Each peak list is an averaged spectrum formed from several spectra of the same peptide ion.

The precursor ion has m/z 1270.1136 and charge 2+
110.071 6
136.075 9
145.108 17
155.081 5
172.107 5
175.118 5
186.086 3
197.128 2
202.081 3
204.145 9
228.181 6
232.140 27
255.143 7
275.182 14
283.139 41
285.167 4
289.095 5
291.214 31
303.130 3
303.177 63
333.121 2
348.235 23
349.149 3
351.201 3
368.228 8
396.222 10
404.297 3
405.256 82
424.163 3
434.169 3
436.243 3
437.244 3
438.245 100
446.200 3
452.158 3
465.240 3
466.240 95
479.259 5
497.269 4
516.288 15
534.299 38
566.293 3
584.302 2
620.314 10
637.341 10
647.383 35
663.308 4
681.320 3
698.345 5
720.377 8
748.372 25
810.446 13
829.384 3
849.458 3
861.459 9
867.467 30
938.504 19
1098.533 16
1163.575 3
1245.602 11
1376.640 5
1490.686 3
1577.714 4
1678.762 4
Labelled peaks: 291.214 y1 +K(itraq4), 348.235 y2 +G, 405.256 y3 +G, 534.299 y4 +E, 647.383 y5 +L, 810.446 y6 +Y, 867.467 y7 +G, 938.504 y8 +A, 1098.533 y9 +C(cam), 1245.602 y10 +F, 1376.640 y11 +M, 1490.686 y12 +N, 1577.714 y13 +S, 1678.762 y14 +T, 232.140 b1 +(itraq4)-S, 303.177 b2 +A, 466.240 b3 +Y, 620.314 b5 +PG, 748.372 b6 +Q, 861.459 b7 +I, 1163.575 b10 +TSN, 516.288 y4-H2O, 849.458 y7-H2O, 285.167 b2-H2O, 204.145 a1, 275.182 a2, 438.245 a3, 720.377 a6, 155.081 internal PG, 186.086 internal GQ, 202.081 internal SN, 283.139 internal PGQ, 289.095 internal C(cam)AG, 303.130 internal TSN, 333.121 internal SNM, 396.222 internal PGQI, 434.169 internal TSNM, 446.200 internal YPGQ, 452.158 internal C(cam)AGY, 497.269 internal PGQIT, 584.302 internal PGQITS, 136.075 Imm-Y, 145.108 intact tag
Rank 1: (itraq4)-SAYPGQITSNMFC(cam)AGYLEGGK(itraq4)
Posterior probability: 0.99
Chemical formula: C106[13C]6H171N27[15N]2O34S2
Calculated mass: 2538.2127 Da
Bonds covered: 19 of 20
Order taken from the database: P4-G5

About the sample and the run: The sample analysed here came from Plasmodium falciparum. Fragmentation type: HCD.